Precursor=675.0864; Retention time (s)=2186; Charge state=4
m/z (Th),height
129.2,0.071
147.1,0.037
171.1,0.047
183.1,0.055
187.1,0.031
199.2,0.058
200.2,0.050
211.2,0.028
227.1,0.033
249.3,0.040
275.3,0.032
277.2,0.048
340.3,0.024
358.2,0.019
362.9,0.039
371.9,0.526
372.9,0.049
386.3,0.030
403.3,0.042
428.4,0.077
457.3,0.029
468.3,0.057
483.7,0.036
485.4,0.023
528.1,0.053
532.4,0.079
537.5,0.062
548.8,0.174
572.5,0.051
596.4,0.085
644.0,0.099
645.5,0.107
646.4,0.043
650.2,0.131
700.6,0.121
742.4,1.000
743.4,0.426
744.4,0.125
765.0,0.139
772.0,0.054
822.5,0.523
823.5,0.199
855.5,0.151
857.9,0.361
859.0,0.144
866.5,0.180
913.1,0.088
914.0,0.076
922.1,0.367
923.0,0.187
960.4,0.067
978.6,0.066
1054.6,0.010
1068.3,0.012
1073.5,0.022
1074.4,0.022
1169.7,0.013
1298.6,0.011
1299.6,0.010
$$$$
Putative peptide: TPEEMKHSQSMIEDAQLPLEQKK
P(correct): 0.99
Modified residues: none
Monoisotopic mass: 2696.3150 Da
Precursor mass error: +0.6 ppm
Explained intensity: 76%
From protein: Ras GTPase-activating-like protein IQGAP2 (IQGAP2, Q13576)
Species: Homo sapiens
Observed mass: 2696.316 Da
Assigned peaks:
y1-H2O+: 129.2
y1+: 147.1
a2+: 171.1
b2+: 199.2
y2+: 275.3
y6++: 371.9
y3-NH3+: 386.3
y3+: 403.3
y7++: 428.4
b4+: 457.3
y9++: 528.1
y4+: 532.4
b14+++: 548.8
b11++: 644.0
y5+: 645.5
y5+ M+1: 646.4
y11++: 650.2
b12++: 700.6
y6+: 742.4
y6+ M+1: 743.4
b13++: 765.0
y13++: 772.0
b14++: 822.5
y7+: 855.5
b15++: 857.9
y22+++: 866.5
b16-H2O++: 913.1
b16++: 922.1
b17++: 978.6
y9+: 1054.6
y10+: 1169.7
y11+: 1298.6
y11+ M+1: 1299.6

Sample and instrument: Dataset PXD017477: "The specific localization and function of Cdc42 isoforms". Taxon: Homo sapiens. Recorded for this sample: strain: HEK; material: cell lysate; extract: GFP-Trap immunoprecipitation, on-bead trypsin/LysC digest; time: 2 days after transfection. For digestion, trypsin was used. These are HCD spectra acquired on Orbitrap Fusion. Fragment tolerance: 0.5 m/z.